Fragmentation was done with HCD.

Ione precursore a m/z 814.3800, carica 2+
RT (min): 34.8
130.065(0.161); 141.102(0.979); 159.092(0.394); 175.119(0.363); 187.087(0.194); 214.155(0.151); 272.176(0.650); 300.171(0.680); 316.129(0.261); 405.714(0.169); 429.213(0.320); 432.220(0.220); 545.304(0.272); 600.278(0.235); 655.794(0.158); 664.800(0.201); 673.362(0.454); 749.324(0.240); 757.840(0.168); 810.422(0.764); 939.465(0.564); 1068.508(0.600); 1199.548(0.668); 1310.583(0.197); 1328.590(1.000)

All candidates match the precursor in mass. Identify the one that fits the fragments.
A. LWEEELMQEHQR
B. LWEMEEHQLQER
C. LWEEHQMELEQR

The answer is B.

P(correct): 99%
Peak identities: 175.119 y1 | 432.220 y3 | 545.304 y4 | 673.362 y5 | 810.422 y6 | 405.714 y6^2+ | 939.465 y7 | 1068.508 y8 | 1199.548 y9 | 600.278 y9^2+ | 1328.590 y10 | 664.800 y10^2+ | 757.840 y11^2+ | 300.171 b2 | 429.213 b3 | 1310.583 y10-18 | 655.794 y10-18^2+ | 749.324 y11-17^2+ | 272.176 a2 | 316.129 internal WE | 159.092 imm W